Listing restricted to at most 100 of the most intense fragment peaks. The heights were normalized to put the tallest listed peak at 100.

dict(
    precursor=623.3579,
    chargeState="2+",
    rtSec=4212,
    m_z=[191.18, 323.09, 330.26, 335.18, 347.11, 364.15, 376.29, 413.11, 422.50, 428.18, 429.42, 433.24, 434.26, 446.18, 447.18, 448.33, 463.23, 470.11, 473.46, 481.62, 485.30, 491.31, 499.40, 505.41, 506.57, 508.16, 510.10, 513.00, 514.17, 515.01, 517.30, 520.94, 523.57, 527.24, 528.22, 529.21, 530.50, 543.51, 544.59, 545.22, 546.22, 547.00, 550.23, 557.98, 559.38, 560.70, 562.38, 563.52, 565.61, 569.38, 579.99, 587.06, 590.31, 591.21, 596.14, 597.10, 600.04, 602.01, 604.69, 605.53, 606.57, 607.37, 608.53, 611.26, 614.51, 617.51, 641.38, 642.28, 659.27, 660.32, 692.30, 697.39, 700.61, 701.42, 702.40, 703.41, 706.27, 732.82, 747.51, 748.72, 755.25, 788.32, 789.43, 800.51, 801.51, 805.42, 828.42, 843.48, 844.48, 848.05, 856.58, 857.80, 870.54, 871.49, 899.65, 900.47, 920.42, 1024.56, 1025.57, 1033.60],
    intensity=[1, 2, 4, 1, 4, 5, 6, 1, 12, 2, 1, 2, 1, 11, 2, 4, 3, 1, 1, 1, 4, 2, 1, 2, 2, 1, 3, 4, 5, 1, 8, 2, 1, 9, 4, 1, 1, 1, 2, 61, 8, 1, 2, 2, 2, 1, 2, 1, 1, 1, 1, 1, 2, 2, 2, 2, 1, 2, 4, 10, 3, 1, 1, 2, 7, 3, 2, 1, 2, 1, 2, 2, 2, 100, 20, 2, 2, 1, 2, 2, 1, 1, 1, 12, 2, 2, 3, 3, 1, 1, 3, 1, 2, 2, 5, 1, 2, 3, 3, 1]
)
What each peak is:
376.29,y1
701.42,y4
800.51,y5
899.65,y6
347.11,b3
446.18,b4
545.22,b5
428.18,b4-H2O
527.24,b5-H2O
517.30,a5
447.18,b4 iso1
546.22,b5 iso1
702.40,y4 iso1
801.51,y5 iso1
900.47,y6 iso1
Shortlist:
#1 SMQVVPLDK[TMT6plex], 0.99
Theoretical neutral mass: 1244.7001 Da
Precursor mass error: +0.9 ppm
Share of listed intensity explained: 58%
Bonds covered: 4 of 8
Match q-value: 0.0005
Protein match: Guanine nucleotide-binding protein-like 3 (GNL3, Q9BVP2)
Location: 291-299
Species: Homo sapiens
Residues the ladder does not order: S1-Q3, P6-D8

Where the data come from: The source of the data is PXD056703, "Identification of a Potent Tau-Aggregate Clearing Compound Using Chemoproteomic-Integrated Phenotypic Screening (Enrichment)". The sample under study is from Homo sapiens. Sample conditions: strain: SH-SY5Y; material: cell lysate; extract: streptavidin enrichment of probe-labelled proteins. Proteolysis: trypsin. Mass spectrometer Orbitrap Fusion Lumos, fragmentation CID. Low-resolution MS/MS; allow 0.5 m/z on fragment masses.